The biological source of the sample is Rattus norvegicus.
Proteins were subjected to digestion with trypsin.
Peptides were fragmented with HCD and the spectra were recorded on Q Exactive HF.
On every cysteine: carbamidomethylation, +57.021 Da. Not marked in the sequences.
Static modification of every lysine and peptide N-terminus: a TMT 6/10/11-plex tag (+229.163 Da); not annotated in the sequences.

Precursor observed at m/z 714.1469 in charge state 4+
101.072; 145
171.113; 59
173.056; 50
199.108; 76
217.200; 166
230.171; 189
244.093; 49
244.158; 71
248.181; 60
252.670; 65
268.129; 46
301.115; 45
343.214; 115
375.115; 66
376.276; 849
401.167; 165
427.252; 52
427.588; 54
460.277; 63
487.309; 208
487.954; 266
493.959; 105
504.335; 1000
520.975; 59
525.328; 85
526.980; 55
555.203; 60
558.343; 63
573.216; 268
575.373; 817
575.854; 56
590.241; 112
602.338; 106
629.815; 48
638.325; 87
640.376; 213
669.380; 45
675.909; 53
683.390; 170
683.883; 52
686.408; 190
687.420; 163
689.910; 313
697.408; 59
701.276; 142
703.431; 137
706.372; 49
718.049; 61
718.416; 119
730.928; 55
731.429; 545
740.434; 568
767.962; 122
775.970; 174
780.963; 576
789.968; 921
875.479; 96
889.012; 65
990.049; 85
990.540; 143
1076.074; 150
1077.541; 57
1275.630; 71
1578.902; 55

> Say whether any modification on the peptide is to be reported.
Yes, the peptide carries deamidation on N14.

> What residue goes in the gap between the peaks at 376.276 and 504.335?
The difference is 128.059, which corresponds to glutamine (Q), residue mass 128.059.

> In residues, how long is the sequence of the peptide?
Number of residues: 20.

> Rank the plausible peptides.
VEKPHTEVTVPTSN[Deamidated]GDQAQK (prob. 0.95)

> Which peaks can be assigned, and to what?
101.072  imm Q
171.113  internal-PT-28
173.056  internal-N[Deamidated]G
199.108  internal-PT
230.171  tag ion
244.093  internal-DQ
244.158  y_2-17^2
252.670  y_2^2
301.115  internal-GDQ
375.115  internal-SN[Deamidated]GD
376.276  y_1
401.167  internal-PTSN[Deamidated]
427.252  b_7^3
427.588  b_7^3 M+1
460.277  b_8^3
487.309  y_2-17
493.959  b_9^3
504.335  y_2
525.328  b_5^2
526.980  b_10^3
558.343  y_3-17
573.216  internal-PTSN[Deamidated]GD
575.373  y_3
575.854  b_6^2
629.815  y_10-17^2
638.325  y_10^2
640.376  b_7^2
686.408  y_4-17
689.910  b_8^2
703.431  y_4
731.429  b_9-18^2
740.434  b_9^2
780.963  b_10-18^2
789.968  b_10^2
875.479  y_6
889.012  b_12^2
990.049  b_14^2
1076.074  b_16^2
1077.541  y_8
1275.630  y_10

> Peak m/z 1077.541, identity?
The annotation at m/z 1077.541 is y_8, which stands for the last 8 residues (SNGDQAQK), charge 1+.